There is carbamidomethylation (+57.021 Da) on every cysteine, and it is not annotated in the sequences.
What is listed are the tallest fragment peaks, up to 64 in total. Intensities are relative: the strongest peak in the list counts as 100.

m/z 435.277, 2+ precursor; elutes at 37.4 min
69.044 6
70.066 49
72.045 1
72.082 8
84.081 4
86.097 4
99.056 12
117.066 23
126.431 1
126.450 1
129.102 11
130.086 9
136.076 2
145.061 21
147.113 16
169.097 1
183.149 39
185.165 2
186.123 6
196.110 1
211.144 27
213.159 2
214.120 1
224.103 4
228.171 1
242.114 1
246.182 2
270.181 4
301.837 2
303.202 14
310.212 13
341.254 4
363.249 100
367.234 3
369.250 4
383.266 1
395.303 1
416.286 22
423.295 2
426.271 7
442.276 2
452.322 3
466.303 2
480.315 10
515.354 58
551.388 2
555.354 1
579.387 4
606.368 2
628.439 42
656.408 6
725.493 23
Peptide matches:
- GSPLVIGVK (firm)
Mods: none; Cleavages seen: 7 of 8; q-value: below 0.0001; Protein match: glutamine--fructose-6-phosphate transaminase (isomerizing) (SMACR_00314, A0A8S9A5X9); Location: 194-202; Species: Sordaria macrospora
Fragment assignments:
69.044 6 n/a
70.066 49 Imm-P
72.045 1 n/a
72.082 8 Imm-V
84.081 4 Imm-K-NH3
86.097 4 Imm-L/I
99.056 12 n/a
117.066 23 a2
126.431 1 n/a
126.450 1 n/a
129.102 11 y1-H2O
130.086 9 y1-NH3
136.076 2 n/a
145.061 21 b2
147.113 16 y1
169.097 1 n/a
183.149 39 internal-PL-CO
185.165 2 internal-LV-CO
186.123 6 n/a
196.110 1 n/a
211.144 27 internal-PL
213.159 2 internal-LV
214.120 1 a3
224.103 4 b3-H2O
228.171 1 y2-H2O
242.114 1 b3
246.182 2 y2
270.181 4 internal-VIG
301.837 2 n/a
303.202 14 y3
310.212 13 internal-PLV
341.254 4 n/a
363.249 100 y7²⁺
367.234 3 n/a
369.250 4 internal-VIGV
383.266 1 internal-LVIG
395.303 1 n/a
416.286 22 y4
423.295 2 internal-PLVI
426.271 7 parent-H2O²⁺
442.276 2 n/a
452.322 3 n/a
466.303 2 n/a
480.315 10 internal-PLVIG
515.354 58 y5
551.388 2 n/a
555.354 1 n/a
579.387 4 internal-PLVIGV
606.368 2 n/a
628.439 42 y6
656.408 6 n/a
725.493 23 y7

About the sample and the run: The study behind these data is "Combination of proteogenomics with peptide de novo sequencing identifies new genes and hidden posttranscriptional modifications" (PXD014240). This sample is of Sordaria macrospora origin. Proteins were proteolysed with trypsin.